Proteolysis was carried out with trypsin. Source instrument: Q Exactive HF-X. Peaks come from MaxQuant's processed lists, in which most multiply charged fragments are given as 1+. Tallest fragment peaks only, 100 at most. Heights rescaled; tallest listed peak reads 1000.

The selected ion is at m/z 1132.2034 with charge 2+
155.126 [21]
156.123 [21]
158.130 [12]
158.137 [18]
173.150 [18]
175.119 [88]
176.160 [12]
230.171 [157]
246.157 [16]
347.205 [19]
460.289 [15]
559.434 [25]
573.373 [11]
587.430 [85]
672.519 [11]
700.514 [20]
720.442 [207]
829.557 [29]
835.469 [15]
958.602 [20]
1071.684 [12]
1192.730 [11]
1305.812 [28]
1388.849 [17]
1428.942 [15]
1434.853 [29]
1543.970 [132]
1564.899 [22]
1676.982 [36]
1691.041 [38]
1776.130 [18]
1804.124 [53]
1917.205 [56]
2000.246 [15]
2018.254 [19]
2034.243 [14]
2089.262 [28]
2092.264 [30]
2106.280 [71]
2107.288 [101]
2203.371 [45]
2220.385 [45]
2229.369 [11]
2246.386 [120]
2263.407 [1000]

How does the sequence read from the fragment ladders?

Converting the precursor at m/z 1132.2034 (2+) to neutral mass gives 2262.392 Da.

y ladder (C-terminus first), start = water + proton (19.018):
y1 175.119: +156.101 = R
y2 246.157: +71.038 = A
y3 347.205: +101.048 = T
y4 460.289: +113.084 = L/I
y5 573.373: +113.084 = L/I
y6 720.442: +147.069 = F
y7 835.469: +115.027 = D
y8 1192.730: +357.261 = K(+229.16)
y9 1305.812: +113.082 = L/I
y10 1434.853: +129.041 = E
y12 1676.982: +242.129 = possibly E + L/I
The last y ion falls 586.42 short of MH+, which corresponds to K(+229.16) with the terminal +229.16

Start at 1.007 (a proton) and follow the b series from the N-terminus:
b1 587.430: +586.423 = K(+229.16) with the terminal +229.16
b2 700.514: +113.084 = L/I
b3 829.557: +129.043 = E
b4 958.602: +129.045 = E
b5 1071.684: +113.082 = L/I
b6 1428.942: +357.258 = K(+229.16)
b7 1543.970: +115.028 = D
b8 1691.041: +147.071 = F
b9 1804.124: +113.083 = L/I
b10 1917.205: +113.081 = L/I
b11 2018.254: +101.049 = T
From the last b ion up to MH+ less water: 227.13 = possibly A + R, or L/I + N, or Q + V

The peptide [TMT6plex]-K[TMT6plex]IEEIK[TMT6plex]DFLLTAR is the match, with a theoretical mass of 2262.392 Da. The masses do not tell L from I, so that choice is not read from the ladders.

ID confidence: very strong, 99%
Ion assignments: 175.119: y1, 246.157: y2, 347.205: y3, 460.289: y4, 573.373: y5, 720.442: y6, 835.469: y7, 1192.730: y8, 1305.812: y9, 1434.853: y10, 1676.982: y12, 587.430: b1, 700.514: b2, 829.557: b3, 958.602: b4, 1071.684: b5, 1428.942: b6, 1543.970: b7, 1691.041: b8, 1804.124: b9, 1917.205: b10, 2018.254: b11, 2000.246: b11-18, 559.434: a1, 672.519: a2, 1776.130: a9, 2263.407: prec, 230.171: tag ion